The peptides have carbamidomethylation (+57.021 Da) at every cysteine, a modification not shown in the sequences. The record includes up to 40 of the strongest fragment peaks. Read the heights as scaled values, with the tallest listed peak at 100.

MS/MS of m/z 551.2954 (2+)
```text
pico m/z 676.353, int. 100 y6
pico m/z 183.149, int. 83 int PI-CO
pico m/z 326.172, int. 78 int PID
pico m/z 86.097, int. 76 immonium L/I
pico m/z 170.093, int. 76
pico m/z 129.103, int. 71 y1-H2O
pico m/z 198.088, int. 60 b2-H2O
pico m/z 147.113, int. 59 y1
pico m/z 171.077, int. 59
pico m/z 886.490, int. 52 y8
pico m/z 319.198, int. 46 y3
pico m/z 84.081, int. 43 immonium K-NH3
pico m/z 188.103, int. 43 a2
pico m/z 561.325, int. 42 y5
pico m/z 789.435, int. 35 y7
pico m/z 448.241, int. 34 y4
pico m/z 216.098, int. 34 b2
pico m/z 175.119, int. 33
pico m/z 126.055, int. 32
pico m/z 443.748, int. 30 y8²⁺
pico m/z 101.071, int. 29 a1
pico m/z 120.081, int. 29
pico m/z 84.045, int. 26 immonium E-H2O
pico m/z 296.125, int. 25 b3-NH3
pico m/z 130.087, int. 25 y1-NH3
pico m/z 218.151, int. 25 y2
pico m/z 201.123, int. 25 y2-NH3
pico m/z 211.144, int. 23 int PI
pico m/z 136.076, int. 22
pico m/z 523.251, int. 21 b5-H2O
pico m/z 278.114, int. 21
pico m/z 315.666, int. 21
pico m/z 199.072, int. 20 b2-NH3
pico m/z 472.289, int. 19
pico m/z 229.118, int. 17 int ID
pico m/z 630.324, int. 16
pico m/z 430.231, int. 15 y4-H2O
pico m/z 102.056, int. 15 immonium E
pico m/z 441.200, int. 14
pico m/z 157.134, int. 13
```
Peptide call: QSPIDIETAK, secure, 99%
PTMs: none
Monoisotopic mass: 1100.5714 Da
Error: +4.4 ppm
Bond coverage: 8 of 9
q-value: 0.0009
Observed mass: 1100.576 Da

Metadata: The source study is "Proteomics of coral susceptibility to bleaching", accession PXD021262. Proteolysis: trypsin. Acquisition: HCD on Q Exactive.